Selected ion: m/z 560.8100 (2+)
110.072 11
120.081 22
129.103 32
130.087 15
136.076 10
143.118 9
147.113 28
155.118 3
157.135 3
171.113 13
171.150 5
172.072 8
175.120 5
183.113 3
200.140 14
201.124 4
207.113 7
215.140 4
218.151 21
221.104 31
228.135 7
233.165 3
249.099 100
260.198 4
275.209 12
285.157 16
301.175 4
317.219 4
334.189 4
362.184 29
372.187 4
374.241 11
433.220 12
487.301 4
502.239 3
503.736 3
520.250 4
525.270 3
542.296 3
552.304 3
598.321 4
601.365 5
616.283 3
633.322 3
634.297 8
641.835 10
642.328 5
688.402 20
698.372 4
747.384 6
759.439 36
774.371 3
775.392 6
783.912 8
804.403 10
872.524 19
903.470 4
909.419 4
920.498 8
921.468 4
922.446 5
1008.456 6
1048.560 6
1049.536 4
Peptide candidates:
  [Gln->pyro-Glu]-QHLASNIGVAK (prob. 0.99)
Modifications: cyclisation to pyroglutamate on the N-terminus | Elemental formula: C49H81N15O15 | Calculated mass: 1119.6037 Da | Error: +1.6 ppm | Matched intensity: 72% | Bonds covered: 9 of 10 | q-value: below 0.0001 | Protein match: DNA-directed RNA polymerase subunit beta' (rpoC1, P56763) | Location: 417-427 | Neutral mass: 1119.605 Da | Residues the ladder does not order: Q1-H2
Annotation:
| m/z | ion |
|---|---|
| 110.072 | H immonium |
| 129.103 | y(1)-H2O |
| 130.087 | y(1)-NH3 |
| 143.118 | internal IG-CO |
| 147.113 | y(1) |
| 171.113 | internal IG |
| 200.140 | y(2)-H2O |
| 201.124 | y(2)-NH3 |
| 218.151 | y(2) |
| 221.104 | a(2) |
| 228.135 | internal NI |
| 249.099 | b(2) |
| 285.157 | internal NIG |
| 317.219 | y(3) |
| 334.189 | a(3) |
| 362.184 | b(3) |
| 372.187 | internal SNIG |
| 374.241 | y(4) |
| 433.220 | b(4) |
| 502.239 | b(5)-H2O |
| 520.250 | b(5) |
| 601.365 | y(6) |
| 616.283 | b(6)-H2O |
| 634.297 | b(6) |
| 688.402 | y(7) |
| 747.384 | b(7) |
| 759.439 | y(8) |
| 804.403 | b(8) |
| 872.524 | y(9) |
| 903.470 | b(9) |

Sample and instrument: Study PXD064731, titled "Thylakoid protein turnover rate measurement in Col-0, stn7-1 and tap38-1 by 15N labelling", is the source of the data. The specimen is from Arabidopsis thaliana. Conditions of this sample: strain: Col-0; genotype: wild type; treatment: 15N metabolic labelling. The proteins had been digested by trypsin. The instrument was Orbitrap Exploris 240, and the fragmentation method was HCD.